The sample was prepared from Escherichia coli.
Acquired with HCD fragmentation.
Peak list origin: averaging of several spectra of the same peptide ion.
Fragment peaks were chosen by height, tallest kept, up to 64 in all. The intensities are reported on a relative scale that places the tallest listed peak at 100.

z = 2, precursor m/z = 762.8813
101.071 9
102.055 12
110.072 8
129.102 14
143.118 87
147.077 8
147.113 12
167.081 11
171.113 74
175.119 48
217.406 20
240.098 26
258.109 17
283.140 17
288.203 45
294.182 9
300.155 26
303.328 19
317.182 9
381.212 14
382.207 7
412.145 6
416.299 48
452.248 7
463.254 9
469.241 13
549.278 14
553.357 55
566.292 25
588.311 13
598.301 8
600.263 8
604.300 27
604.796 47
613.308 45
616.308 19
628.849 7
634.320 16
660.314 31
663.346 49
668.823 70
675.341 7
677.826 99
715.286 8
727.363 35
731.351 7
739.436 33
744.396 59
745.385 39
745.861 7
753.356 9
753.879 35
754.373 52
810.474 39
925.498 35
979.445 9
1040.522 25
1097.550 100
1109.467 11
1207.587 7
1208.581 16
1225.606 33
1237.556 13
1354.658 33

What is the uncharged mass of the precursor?
1523.748 Da, where the mass equals 2 times (m/z − 1.00728).

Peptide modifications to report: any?
No, none to report.

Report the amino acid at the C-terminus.
Arginine [R].

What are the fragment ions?
175.119 y1 +R, 288.203 y2 +L, 416.299 y3 +K, 553.357 y4 +H, 739.436 y5 +W, 810.474 y6 +A, 925.498 y7 +D, 463.254 y7^2, 1040.522 y8 +D, 1097.550 y9 +G, 549.278 y9^2, 1225.606 y10 +Q, 613.308 y10^2, 1354.658 y11 +E, 677.826 y11^2, 727.363 y12^2 +V, 171.113 b2 +AV, 300.155 b3 +E, 600.263 b6 +QGD, 715.286 b7 +D, 1109.467 b10 +AWH, 1237.556 b11 +K, 1207.587 y10-18, 1208.581 y10-17, 604.300 y10-18^2, 604.796 y10-17^2, 668.823 y11-18^2, 143.118 a2, 753.879 parent-18^2, 754.373 parent-17^2, 240.098 int EQ-18, 258.109 int EQ, 452.248 int WHK, 101.071 immonium Q, 102.055 immonium E, 110.072 immonium H

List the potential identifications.
AVEQGDDAWHKLR (0.99)

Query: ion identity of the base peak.
The ion at m/z 1097.550 is y9, corresponding to the last 9 residues (GDDAWHKLR), charge 1+.

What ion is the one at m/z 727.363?
m/z 727.363 is due to y12^2, that is, the last 12 residues (VEQGDDAWHKLR), charge 2+.